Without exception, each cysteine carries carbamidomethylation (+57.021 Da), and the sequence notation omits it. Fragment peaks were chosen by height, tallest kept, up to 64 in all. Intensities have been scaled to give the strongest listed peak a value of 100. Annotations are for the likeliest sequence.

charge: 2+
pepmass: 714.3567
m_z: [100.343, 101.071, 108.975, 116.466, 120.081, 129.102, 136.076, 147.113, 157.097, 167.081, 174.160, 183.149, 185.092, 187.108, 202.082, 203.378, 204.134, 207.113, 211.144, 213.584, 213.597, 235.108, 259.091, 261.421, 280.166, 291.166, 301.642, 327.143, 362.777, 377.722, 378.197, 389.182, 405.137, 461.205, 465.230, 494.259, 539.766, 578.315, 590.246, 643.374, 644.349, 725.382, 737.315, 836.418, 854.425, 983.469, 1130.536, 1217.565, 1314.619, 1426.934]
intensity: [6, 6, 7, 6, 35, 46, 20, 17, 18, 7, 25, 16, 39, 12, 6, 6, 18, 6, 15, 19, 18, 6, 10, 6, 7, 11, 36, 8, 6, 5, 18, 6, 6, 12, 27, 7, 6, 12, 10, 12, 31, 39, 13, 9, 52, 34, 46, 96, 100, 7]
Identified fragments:
147.113  y1 +K
204.134  y2 +G
291.166  y3 +S
378.197  y4 +S
465.230  y5 +S
578.315  y6 +L
725.382  y7 +F
854.425  y8 +E
983.469  y9 +E
1130.536  y10 +F
1217.565  y11 +S
1314.619  y12 +P
211.144  b2 +IP
129.102  y1-H2O
187.108  y2-NH3
836.418  y8-H2O
280.166  b3-H2O
183.149  a2
157.097  int(PS-CO)
167.081  int(PS-H2O)
185.092  int(PS)
207.113  int(SF-CO)
235.108  int(SF)
259.091  int(EE)
461.205  int(PSFE)
590.246  int(PSFEE)
737.315  int(PSFEEF)
120.081  imm(F)
Match: IPSFEEFLSSSGK
Probability: 0.99
Modified residues: none | Theoretical neutral mass: 1426.6980 Da | Precursor error: +0.6 ppm | Matched intensity: 74% | Bonds covered: 12 of 12

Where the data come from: Sample organism: Xenopus laevis. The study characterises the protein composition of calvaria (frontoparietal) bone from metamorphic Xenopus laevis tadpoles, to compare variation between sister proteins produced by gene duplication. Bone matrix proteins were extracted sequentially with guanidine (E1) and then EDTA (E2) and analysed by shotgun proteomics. Stage NF60 calvaria cleaned with collagenase/trypsin and dried, chondroitinase-treated, then extracted sequentially with 4 M guanidine (E1) and 0.5 M EDTA (E2). SP3 cleanup and trypsin digestion, reversed-phase nanoLC on UltiMate 3000 with Q Exactive HF-X, HCD. The sample: material: calvaria bone (frontoparietal); time: stage NF60 (metamorphic tadpole). Cleavage enzyme: trypsin. Note that the instrument was Q Exactive HF-X. Note that fragments of known charge are reported as if singly charged.